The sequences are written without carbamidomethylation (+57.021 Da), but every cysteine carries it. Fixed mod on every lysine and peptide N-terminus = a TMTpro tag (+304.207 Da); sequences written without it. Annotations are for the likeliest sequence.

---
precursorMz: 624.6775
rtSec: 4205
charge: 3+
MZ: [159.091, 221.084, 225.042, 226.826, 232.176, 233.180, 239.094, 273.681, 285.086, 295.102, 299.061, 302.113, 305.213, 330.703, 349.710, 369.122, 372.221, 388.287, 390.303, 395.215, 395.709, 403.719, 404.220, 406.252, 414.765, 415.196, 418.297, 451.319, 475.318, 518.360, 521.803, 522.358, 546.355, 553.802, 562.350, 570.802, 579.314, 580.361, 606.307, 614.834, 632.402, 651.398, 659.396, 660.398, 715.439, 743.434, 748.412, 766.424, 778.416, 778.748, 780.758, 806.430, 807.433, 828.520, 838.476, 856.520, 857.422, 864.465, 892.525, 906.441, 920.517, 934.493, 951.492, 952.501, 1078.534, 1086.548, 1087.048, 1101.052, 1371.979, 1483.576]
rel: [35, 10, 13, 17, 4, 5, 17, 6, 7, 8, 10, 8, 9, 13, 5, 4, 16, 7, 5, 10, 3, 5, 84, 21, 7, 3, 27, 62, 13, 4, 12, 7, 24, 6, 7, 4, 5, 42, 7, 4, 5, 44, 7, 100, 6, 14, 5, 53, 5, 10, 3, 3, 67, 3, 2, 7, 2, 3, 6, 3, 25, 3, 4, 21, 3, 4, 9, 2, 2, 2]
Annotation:
ion	m/z
y1 +K	451.319
y2 +E	580.361
y3 +A	651.398
y4 +D	766.424
y5 +W	952.501
b1 +I	418.297
b2 +G	475.318
b3 +A	546.355
b4 +N	660.398
b5 +M[Oxidation]	807.433
b6 +I	920.517
y2-H2O	562.350
y4-H2O	748.412
y5-H2O	934.493
b5-CH4SO	743.434
b6-CH4SO	856.520
a1	390.303
a3	518.360
a4	632.402
a6	892.525
int. WD	302.113
int. IWD	415.196
imm. W	159.091
tag ion	305.213
What it could be:
1) IGANM[Oxidation]IWDAEK: 99%
PTMs: oxidation on M5 | Calculated monoisotopic mass: 1871.0108 Da | Mass error: -0.1 ppm | Intensity explained: 60% | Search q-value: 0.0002 | Order not shown by the fragments: none

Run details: The protein sample was treated with trypsin for digestion. Recorded on Orbitrap Fusion Lumos.